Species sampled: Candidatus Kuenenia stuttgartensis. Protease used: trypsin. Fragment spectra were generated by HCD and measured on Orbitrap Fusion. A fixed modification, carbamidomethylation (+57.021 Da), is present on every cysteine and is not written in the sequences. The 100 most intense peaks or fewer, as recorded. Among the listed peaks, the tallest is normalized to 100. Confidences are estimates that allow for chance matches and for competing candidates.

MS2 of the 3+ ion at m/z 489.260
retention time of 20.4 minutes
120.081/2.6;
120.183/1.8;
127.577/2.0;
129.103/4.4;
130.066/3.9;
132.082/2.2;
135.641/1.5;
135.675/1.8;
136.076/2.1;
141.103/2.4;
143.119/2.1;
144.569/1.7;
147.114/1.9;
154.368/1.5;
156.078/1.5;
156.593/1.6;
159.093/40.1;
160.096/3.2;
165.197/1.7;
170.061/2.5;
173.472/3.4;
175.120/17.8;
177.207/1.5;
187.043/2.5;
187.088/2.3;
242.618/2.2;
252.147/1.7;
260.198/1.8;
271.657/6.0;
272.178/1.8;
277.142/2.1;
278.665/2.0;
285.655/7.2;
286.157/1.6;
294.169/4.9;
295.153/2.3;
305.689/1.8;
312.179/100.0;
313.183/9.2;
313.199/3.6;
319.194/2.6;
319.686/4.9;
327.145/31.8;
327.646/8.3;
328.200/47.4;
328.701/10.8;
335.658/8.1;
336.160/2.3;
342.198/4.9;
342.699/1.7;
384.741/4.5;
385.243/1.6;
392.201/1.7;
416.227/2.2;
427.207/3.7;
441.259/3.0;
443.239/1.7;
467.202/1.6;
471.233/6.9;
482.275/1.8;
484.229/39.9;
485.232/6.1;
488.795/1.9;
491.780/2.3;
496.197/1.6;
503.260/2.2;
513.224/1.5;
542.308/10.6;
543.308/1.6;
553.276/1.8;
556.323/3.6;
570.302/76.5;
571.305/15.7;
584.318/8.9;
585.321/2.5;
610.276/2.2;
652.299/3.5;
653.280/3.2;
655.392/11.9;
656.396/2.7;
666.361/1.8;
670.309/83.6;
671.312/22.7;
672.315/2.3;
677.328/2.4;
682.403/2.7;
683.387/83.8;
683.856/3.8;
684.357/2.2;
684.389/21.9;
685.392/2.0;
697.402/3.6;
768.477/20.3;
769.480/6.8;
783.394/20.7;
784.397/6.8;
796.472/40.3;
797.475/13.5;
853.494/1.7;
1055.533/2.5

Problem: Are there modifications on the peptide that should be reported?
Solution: No modifications to list.

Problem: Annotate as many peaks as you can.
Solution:
mz,ion
175.120,y1
312.179,y2
156.593,y2++
427.207,y3
484.229,y4
242.618,y4++
670.309,y5
335.658,y5++
783.394,y6
392.201,y6++
683.856,y11++
313.199,b3
441.259,b4
570.302,b5
285.655,b5++
683.387,b6
342.198,b6++
796.472,b7
491.780,b8++
294.169,y2-H2O
295.153,y2-NH3
467.202,y4-NH3
652.299,y5-H2O
653.280,y5-NH3
327.145,y5-NH3++
553.276,b5-NH3
277.142,b5-NH3++
666.361,b6-NH3
129.103,a2
542.308,a5
655.392,a6
768.477,a7
471.233,int GRQE
496.197,int WGDH
159.093,immonium W
160.096,immonium W isotope
286.157,b5++ isotope
313.183,y2 isotope
327.646,y5-NH3++ isotope
336.160,y5++ isotope
342.699,b6++ isotope
485.232,y4 isotope
543.308,a5 isotope
571.305,b5 isotope
656.396,a6 isotope
671.312,y5 isotope
672.315,y5 2nd isotope
684.357,y11++ isotope
684.389,b6 isotope
685.392,b6 2nd isotope
769.480,a7 isotope
784.397,y6 isotope
797.475,b7 isotope

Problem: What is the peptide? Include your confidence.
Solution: VGRQEIIWGDHR - 0.99

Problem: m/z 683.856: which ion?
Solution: The signal at m/z 683.856 is annotated y11++: the last 11 residues (GRQEIIWGDHR), charge 2+.

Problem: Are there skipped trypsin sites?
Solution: Missed cleavages: 1; C-terminal to R3.

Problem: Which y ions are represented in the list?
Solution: y1, y2, y3, y4, y5, y6 and y11.

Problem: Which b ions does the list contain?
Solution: b3, b4, b5, b6, b7 and b8.